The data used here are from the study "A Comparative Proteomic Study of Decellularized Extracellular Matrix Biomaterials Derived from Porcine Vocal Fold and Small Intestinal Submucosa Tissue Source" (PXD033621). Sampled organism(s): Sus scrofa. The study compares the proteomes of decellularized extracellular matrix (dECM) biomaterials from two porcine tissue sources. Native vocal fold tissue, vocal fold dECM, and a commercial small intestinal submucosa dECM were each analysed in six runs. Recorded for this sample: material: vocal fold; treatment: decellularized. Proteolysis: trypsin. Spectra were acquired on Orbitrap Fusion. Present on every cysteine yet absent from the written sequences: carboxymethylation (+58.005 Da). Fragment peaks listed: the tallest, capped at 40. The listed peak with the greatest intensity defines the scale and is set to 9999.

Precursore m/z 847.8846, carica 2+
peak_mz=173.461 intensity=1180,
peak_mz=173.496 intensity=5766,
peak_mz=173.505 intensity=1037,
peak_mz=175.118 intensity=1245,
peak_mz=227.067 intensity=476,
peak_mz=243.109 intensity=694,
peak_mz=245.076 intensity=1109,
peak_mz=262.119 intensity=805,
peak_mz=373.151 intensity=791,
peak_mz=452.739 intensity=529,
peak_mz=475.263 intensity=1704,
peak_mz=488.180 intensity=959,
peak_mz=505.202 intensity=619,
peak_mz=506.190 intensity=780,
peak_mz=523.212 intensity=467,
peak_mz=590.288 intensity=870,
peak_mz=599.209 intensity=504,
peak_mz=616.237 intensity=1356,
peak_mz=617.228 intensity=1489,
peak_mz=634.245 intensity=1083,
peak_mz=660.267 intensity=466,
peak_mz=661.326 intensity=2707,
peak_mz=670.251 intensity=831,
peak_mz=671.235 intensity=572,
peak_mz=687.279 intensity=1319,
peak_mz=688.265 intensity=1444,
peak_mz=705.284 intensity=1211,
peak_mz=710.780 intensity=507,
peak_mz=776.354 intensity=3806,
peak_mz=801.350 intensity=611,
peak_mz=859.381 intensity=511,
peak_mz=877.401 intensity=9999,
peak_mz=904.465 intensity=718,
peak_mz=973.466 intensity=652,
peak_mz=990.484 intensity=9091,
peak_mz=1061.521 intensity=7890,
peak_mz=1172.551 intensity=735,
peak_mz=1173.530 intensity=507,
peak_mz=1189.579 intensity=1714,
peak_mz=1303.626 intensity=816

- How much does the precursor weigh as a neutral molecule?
  Using (m/z − 1.00728) × 2, the mass is 1693.755 Da.

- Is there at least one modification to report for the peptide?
  No, none to report.

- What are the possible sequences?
  EDFNQALTDADNSVR
Confidence: almost certain

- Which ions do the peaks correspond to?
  {"y1": 175.118, "y4": 475.263, "y5": 590.288, "y6": 661.326, "y7": 776.354, "y8": 877.401, "y9": 990.484, "y10": 1061.521, "y11": 1189.579, "y12": 1303.626, "b2": 245.076, "b4": 506.190, "b5": 634.245, "b6": 705.284, "y9-NH3": 973.466, "y11-NH3": 1172.551, "b2-H2O": 227.067, "b4-H2O": 488.180, "b5-H2O": 616.237, "b6-H2O": 687.279, "int. NQ": 243.109, "int. FN": 262.119, "int. DFNQ": 505.202}

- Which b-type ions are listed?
  b2, b4, b5 and b6.

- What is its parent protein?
  Laminin subunit alpha-3 (LAMA3, F1SBB3), residues 2337 to 2351; number of other genes with the same peptide: 21.

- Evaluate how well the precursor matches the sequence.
  Theory gives m/z 847.8845; the error is then +0.2 ppm.

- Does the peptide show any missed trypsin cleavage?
  The peptide contains none.